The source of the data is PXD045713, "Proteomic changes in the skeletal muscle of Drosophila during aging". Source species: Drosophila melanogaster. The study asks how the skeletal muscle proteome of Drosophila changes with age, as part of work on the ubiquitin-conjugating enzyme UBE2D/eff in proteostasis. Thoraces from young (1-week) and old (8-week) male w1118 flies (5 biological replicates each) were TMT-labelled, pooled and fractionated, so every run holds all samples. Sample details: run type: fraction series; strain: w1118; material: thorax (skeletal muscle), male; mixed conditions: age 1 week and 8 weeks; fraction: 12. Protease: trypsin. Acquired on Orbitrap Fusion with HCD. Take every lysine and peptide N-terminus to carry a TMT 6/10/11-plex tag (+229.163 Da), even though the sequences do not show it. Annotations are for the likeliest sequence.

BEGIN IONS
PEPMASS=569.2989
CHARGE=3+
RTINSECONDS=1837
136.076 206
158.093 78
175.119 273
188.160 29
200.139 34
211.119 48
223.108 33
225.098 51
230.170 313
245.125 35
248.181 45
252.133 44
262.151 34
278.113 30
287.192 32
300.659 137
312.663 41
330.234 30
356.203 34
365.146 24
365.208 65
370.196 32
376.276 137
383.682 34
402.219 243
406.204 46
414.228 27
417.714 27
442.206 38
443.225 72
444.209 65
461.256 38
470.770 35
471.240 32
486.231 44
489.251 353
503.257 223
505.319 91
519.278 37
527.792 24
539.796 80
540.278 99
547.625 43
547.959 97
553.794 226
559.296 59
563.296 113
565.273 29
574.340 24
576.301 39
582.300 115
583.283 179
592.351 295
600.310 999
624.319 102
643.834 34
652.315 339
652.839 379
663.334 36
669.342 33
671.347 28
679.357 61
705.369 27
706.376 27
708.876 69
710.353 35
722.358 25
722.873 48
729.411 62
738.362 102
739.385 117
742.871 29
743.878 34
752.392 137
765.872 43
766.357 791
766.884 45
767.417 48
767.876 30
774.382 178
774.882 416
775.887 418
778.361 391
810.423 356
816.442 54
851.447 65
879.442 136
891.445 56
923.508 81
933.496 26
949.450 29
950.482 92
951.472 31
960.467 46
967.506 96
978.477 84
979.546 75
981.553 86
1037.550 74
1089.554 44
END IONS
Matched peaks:
m/z 175.119: y1
m/z 262.151: y2
m/z 406.204: y4
m/z 503.257: y5
m/z 252.133: y5++
m/z 600.310: y6
m/z 300.659: y6++
m/z 414.228: y8++
m/z 470.770: y9++
m/z 527.792: y10++
m/z 652.839: y12++
m/z 710.353: y13++
m/z 287.192: b1
m/z 402.219: b2
m/z 489.251: b3
m/z 652.315: b4
m/z 766.357: b5
m/z 879.442: b6
m/z 950.482: b7
m/z 553.794: b8++
m/z 679.357: b11++
m/z 722.873: b12++
m/z 158.093: y1-NH3
m/z 245.125: y2-NH3
m/z 486.231: y5-NH3
m/z 582.300: y6-H2O
m/z 583.283: y6-NH3
m/z 739.385: y7-NH3
m/z 370.196: y7-NH3++
m/z 810.423: y8-NH3
m/z 923.508: y9-NH3
m/z 1037.550: y10-NH3
m/z 519.278: y10-NH3++
m/z 643.834: y12-H2O++
m/z 471.240: b3-H2O
m/z 1089.554: b8-NH3
m/z 461.256: a3
m/z 624.319: a4
m/z 738.362: a5
m/z 851.447: a6
m/z 563.296: precursor-H2O+++
m/z 278.113: internal YN
m/z 365.146: internal SYN
m/z 136.076: imm. Y
m/z 230.170: whole tag
Candidates:
* GDSYNIARPPGSSR [0.99]
Error: +0.1 ppm
Intensity explained: 61%
Backbone bonds with an ion: 13 of 13
Source protein: LD23667p (Syx7, Q7K0X9)
Species: Drosophila melanogaster
Precursor neutral mass: 1704.875 Da